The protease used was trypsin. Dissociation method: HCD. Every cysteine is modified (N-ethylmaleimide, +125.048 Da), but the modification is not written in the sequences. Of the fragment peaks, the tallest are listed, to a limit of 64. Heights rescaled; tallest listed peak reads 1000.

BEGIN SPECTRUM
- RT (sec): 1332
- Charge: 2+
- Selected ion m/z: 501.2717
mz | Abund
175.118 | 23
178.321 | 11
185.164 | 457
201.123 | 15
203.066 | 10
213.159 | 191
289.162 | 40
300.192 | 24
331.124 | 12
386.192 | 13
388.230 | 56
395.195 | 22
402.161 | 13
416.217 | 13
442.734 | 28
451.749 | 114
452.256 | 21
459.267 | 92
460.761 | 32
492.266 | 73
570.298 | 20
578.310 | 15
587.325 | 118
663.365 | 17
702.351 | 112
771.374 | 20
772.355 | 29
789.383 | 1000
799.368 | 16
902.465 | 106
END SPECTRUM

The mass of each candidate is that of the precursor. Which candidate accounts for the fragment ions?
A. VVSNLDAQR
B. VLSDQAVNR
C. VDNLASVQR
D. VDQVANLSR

Pick B, VLSDQAVNR. Matched fragment ions of the b and y series: 2 for A, 11 for B, 2 for C and 2 for D.

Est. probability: 99%
Peaks accounted for:
175.118: y1
185.164: a2
201.123: int LS
203.066: int SD
213.159: b2
289.162: y2
300.192: b3
331.124: int SDQ
386.192: y7-H2O++
388.230: y3
395.195: y7++
402.161: int SDQA
442.734: y8-H2O++
459.267: y4
492.266: prec-H2O++
570.298: y5-NH3
587.325: y5
702.351: y6
771.374: y7-H2O
772.355: y7-NH3
789.383: y7
902.465: y8